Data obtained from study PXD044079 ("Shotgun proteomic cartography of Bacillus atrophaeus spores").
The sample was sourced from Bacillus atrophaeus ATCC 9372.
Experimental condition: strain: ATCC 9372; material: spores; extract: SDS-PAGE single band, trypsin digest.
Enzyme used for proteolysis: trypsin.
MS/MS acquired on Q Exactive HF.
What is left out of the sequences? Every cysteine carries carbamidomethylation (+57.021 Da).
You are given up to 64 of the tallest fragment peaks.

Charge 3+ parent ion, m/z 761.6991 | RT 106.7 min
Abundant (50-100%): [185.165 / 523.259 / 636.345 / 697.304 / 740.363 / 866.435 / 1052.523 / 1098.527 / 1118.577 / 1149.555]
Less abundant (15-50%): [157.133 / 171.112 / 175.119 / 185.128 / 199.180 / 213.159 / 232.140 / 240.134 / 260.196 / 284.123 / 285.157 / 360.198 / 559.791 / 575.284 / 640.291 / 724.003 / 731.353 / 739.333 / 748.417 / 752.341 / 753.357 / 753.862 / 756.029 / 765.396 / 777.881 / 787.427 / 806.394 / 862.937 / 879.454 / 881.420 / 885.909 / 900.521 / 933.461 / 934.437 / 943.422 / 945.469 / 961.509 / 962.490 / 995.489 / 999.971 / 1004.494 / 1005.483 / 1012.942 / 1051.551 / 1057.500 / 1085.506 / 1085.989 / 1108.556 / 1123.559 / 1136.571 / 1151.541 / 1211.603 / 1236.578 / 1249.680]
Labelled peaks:
y2+ +LK: 260.196
y8+: 933.461
y9+ +A: 1004.494
y14++: 777.881
y16++ +SE: 885.909
y17++ +D: 943.422
y18++ +L: 999.971
y20++ +GN: 1085.506
y20+++: 724.003
b2+ +LG: 171.112
b3+ +N: 285.157
b12++: 640.291
y17-H2O++: 934.437
b15-NH3++: 752.341
precursor-NH3+++: 756.029
Match: LGNLDSEKAEAIAAVCDEVLK with a calcium ion in place of two protons (+37.947 Da); the site is not settled, tentative
Neutral mass: 2282.075 Da